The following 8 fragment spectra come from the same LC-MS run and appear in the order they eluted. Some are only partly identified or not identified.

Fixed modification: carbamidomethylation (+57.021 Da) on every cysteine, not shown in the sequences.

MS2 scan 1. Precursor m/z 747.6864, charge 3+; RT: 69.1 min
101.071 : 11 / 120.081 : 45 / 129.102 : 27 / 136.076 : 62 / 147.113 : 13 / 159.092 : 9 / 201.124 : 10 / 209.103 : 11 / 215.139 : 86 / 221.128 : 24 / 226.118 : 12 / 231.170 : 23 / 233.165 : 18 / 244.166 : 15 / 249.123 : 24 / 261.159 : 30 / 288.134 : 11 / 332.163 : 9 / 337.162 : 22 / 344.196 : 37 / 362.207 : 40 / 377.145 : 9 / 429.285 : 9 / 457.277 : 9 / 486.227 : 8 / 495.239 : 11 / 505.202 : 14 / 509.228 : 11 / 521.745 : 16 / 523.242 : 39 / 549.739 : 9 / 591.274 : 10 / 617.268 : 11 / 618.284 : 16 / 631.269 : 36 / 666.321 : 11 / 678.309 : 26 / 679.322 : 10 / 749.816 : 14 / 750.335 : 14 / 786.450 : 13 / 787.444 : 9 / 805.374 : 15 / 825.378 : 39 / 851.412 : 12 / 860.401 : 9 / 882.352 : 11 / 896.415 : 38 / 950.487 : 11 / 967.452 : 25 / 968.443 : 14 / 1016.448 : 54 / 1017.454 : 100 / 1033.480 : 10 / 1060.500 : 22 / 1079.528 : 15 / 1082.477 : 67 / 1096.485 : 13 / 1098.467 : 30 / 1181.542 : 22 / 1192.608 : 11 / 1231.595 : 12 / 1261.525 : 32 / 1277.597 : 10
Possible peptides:
* AHQWPQGPSAVDAAFSWEEK (almost certain, 99%)
Peak annotations: 147.113 y1 | 591.274 y4 | 678.309 y5 | 825.378 y6 | 896.415 y7 | 967.452 y8 | 1082.477 y9 | 1181.542 y10 | 209.103 b2 | 337.162 b3 | 523.242 b4 | 805.374 b7 | 1060.500 b10 | 129.102 y1-H2O | 618.284 y11-NH3²⁺ | 486.227 b9-H2O²⁺ | 521.745 b10-H2O²⁺ | 101.071 immonium Q | 120.081 immonium F | 159.092 immonium W

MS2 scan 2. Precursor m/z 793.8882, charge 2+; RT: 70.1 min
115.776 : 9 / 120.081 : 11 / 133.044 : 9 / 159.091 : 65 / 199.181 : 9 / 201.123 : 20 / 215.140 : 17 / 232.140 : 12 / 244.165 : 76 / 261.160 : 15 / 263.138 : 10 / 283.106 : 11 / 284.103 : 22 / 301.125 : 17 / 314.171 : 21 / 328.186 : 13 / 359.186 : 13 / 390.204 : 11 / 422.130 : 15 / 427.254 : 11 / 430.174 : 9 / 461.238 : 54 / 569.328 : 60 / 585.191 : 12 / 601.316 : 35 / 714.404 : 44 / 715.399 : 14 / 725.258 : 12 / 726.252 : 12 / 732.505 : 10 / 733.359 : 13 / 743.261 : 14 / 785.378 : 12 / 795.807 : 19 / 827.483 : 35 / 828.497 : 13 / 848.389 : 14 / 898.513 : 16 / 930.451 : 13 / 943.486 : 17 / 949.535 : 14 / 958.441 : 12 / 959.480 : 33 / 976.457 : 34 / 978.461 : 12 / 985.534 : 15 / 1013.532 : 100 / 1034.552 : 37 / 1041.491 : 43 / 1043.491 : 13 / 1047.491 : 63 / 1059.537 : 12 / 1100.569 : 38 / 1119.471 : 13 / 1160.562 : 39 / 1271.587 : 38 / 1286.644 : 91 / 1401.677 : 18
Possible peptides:
* WNGEDSALLELDPK (almost certain, 99%)
Peak annotations: 244.165 y2 | 359.186 y3 | 601.316 y5 | 714.404 y6 | 827.483 y7 | 898.513 y8 | 985.534 y9 | 1100.569 y10 | 1286.644 y12 | 301.125 b2 | 284.103 b2-NH3 | 585.191 b5-NH3 | 743.261 b7-NH3 | 785.378 parent-NH3²⁺ | 427.254 int. ALLE | 159.091 immonium W

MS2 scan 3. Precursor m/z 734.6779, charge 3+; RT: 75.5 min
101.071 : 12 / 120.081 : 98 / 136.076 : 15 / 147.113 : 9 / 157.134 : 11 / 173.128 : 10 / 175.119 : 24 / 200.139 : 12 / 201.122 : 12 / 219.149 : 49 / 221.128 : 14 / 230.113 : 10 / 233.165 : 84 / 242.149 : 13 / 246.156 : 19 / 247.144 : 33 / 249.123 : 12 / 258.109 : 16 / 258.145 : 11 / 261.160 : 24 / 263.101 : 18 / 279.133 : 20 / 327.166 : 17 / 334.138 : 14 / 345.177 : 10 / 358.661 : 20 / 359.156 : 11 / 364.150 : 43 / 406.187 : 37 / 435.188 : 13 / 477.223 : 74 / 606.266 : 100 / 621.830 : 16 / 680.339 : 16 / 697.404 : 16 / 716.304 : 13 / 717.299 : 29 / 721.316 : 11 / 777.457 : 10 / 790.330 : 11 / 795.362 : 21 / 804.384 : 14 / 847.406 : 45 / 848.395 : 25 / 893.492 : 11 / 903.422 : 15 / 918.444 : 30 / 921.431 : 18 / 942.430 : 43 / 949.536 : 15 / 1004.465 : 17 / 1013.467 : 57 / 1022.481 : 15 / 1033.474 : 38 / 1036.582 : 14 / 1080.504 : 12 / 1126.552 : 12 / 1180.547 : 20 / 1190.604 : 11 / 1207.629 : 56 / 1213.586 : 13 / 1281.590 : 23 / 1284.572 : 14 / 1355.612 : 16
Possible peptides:
* VFSSN(deam)GQSITFDAIQEACAR (highly likely, 90%)
Peak annotations: 175.119 y1 | 246.156 y2 | 406.187 y3 | 477.223 y4 | 606.266 y5 | 847.406 y7 | 918.444 y8 | 1033.474 y9 | 1180.547 y10 | 1281.590 y11 | 247.144 b2 | 721.316 b7 | 921.431 b9 | 1022.481 b10 | 1284.572 b12 | 1355.612 b13 | 717.299 y6-NH3 | 358.661 y6-H2O²⁺ | 359.156 y6-NH3²⁺ | 790.330 b8-H2O | 903.422 b9-H2O | 1004.465 b10-H2O | 219.149 a2 | 173.128 int. SI-CO | 201.122 int. SI | 221.128 int. TF-CO | 230.113 int. QE-CO | 242.149 int. IQ | 249.123 int. TF | 258.109 int. QE | 263.101 int. FD | 334.138 int. FDA | 364.150 int. TFD | 435.188 int. TFDA | 101.071 immonium Q | 120.081 immonium F

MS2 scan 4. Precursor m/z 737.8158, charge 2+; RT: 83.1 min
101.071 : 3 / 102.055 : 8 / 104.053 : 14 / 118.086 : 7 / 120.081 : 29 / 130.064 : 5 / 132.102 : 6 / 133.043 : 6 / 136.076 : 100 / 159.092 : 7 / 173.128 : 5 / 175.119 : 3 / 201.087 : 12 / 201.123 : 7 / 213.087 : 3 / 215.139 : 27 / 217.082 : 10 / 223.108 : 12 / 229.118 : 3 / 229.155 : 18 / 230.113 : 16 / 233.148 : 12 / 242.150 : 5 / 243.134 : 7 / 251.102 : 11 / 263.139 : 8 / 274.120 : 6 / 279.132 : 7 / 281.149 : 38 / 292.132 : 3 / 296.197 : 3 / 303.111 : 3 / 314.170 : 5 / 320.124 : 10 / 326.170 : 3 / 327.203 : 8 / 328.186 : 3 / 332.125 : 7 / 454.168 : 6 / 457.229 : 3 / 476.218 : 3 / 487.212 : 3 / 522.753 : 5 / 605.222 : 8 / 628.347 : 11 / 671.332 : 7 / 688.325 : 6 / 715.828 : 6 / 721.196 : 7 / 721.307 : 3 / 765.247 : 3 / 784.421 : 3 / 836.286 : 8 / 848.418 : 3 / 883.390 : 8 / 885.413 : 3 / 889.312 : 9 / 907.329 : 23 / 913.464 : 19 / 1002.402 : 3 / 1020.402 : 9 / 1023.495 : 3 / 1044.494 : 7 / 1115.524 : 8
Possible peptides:
* SEDCLCAALSSYV (almost certain, 99%)
Peak annotations: 118.086 y1 | 281.149 y2 | 217.082 b2 | 605.222 b5 | 765.247 b6 | 836.286 b7 | 907.329 b8 | 1020.402 b9 | 263.139 y2-H2O | 889.312 b8-H2O | 1002.402 b9-H2O | 303.111 int. CAA | 102.055 immonium E | 133.043 immonium C(cam) | 136.076 immonium Y

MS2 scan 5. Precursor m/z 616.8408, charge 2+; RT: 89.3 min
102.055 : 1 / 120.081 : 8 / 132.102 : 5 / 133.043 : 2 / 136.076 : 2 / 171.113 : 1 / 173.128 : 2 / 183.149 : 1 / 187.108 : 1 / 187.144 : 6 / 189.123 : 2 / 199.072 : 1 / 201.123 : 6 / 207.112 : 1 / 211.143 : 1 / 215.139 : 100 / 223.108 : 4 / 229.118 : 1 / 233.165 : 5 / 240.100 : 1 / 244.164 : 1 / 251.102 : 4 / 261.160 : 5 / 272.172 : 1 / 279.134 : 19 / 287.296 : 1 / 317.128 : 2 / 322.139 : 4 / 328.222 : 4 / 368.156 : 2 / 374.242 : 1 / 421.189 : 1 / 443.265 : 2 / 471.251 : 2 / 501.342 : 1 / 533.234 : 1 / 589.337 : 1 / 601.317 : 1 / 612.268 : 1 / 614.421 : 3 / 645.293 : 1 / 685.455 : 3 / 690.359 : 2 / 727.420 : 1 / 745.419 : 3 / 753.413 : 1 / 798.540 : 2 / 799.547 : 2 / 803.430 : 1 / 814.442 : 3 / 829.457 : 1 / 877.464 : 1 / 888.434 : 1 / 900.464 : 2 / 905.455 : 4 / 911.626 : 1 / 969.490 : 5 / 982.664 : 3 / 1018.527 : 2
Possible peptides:
* FLLSQGVCIPV (almost certain, 99%)
Peak annotations: 215.139 y2 | 328.222 y3 | 261.160 b2 | 374.242 b3 | 589.337 b5 | 745.419 b7 | 905.455 b8 | 1018.527 b9 | 443.265 b4-H2O | 727.420 b7-H2O | 888.434 b8-NH3 | 233.165 a2 | 877.464 a8 | 173.128 int. LS-CO | 183.149 int. IP-CO | 201.123 int. LS | 211.143 int. IP | 317.128 int. GVC | 120.081 immonium F | 133.043 immonium C(cam)

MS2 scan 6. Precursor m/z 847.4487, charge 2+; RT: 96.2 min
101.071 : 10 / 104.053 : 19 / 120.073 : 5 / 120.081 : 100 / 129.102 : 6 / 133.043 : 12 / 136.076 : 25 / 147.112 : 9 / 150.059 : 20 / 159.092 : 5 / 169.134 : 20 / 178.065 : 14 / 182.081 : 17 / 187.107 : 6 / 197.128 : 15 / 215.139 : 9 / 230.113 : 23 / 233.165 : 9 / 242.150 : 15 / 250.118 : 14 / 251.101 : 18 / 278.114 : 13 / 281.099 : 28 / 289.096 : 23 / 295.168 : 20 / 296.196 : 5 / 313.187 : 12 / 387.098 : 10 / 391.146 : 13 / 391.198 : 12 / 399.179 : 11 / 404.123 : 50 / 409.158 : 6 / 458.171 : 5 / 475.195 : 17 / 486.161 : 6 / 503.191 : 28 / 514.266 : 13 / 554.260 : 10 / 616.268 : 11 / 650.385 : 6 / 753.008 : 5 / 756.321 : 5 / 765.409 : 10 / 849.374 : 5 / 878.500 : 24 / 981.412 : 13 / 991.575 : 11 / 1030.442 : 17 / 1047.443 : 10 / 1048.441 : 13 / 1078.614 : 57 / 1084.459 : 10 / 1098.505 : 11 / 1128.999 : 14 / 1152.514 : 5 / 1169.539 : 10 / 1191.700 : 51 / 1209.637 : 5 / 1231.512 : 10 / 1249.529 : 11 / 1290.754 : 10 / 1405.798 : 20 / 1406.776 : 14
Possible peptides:
* CQDVLSLLDNYLIK (almost certain, 99%)
Peak annotations: 147.112 y1 | 650.385 y5 | 765.409 y6 | 878.500 y7 | 991.575 y8 | 1078.614 y9 | 1191.700 y10 | 1290.754 y11 | 1405.798 y12 | 289.096 b2 | 404.123 b3 | 503.191 b4 | 616.268 b5 | 129.102 y1-H2O | 387.098 b3-NH3 | 486.161 b4-NH3 | 133.043 a1 | 475.195 a4 | 391.198 int. NYL | 101.071 immonium Q | 136.076 immonium Y

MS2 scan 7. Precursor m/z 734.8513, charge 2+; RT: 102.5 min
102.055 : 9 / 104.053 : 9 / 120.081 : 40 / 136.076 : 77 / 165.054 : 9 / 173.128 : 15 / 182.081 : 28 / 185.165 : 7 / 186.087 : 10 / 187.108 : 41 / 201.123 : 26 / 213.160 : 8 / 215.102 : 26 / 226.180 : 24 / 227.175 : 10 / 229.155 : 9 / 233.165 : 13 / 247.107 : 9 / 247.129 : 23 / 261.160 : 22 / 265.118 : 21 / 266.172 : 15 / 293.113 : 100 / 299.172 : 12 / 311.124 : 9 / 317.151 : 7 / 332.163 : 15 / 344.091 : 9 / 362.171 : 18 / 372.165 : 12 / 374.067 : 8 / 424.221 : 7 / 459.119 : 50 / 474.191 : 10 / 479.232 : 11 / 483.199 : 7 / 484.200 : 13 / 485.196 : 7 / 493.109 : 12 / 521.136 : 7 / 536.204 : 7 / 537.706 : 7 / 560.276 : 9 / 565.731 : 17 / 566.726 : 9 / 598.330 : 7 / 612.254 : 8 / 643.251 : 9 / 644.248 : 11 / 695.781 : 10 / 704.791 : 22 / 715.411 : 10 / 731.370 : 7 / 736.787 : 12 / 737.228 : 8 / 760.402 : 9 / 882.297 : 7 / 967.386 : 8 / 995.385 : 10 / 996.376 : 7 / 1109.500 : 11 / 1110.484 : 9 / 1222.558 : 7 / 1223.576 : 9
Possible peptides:
* SLMFMQWGQLLD (more likely than not, 80%)
Peak annotations: 247.129 y2 | 731.370 y6 | 201.123 b2 | 332.163 b3 | 479.232 b4 | 173.128 a2 | 104.053 immonium M | 120.081 immonium F

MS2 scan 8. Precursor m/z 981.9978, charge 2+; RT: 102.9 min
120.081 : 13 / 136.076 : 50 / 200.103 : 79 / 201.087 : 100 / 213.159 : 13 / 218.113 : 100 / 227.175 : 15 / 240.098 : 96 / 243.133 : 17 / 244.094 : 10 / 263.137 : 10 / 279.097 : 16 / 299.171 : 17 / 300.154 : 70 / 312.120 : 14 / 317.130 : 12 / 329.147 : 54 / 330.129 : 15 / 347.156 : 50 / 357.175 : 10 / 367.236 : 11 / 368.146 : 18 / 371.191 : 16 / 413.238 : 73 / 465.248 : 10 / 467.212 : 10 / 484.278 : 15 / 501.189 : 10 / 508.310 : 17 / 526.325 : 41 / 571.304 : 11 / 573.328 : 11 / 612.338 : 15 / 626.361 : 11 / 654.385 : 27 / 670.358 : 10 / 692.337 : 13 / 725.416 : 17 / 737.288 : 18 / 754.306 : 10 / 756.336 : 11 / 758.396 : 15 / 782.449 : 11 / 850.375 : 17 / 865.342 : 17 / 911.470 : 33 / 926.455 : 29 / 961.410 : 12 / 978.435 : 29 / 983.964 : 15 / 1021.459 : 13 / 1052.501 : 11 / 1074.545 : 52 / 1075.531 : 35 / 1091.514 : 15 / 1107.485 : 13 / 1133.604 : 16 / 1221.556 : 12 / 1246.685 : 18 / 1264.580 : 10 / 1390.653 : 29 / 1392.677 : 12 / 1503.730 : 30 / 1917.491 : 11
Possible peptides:
* EAVLIQAGEYMGQLLEQA (almost certain, 98%)
Peak annotations: 218.113 y2 | 347.156 y3 | 573.328 y5 | 758.396 y7 | 1052.501 y9 | 201.087 b2 | 300.154 b3 | 413.238 b4 | 526.325 b5 | 654.385 b6 | 725.416 b7 | 782.449 b8 | 911.470 b9 | 1074.545 b10 | 1390.653 b13 | 1503.730 b14 | 200.103 y2-H2O | 329.147 y3-H2O | 330.129 y3-NH3 | 1221.556 y11-NH3 | 508.310 b5-H2O | 213.159 int. VL | 227.175 int. LI | 243.133 int. LE | 299.171 int. GQL | 371.191 int. LEQ | 484.278 int. QLLE | 136.076 immonium Y

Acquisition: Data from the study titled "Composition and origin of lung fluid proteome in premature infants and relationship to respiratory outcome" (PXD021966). The sample under study is from Homo sapiens. Sample details: material: tracheal aspirate; clinical group: intubated premature infant with lung injury. Digested with trypsin. Instrument: Q Exactive (fragmentation by HCD).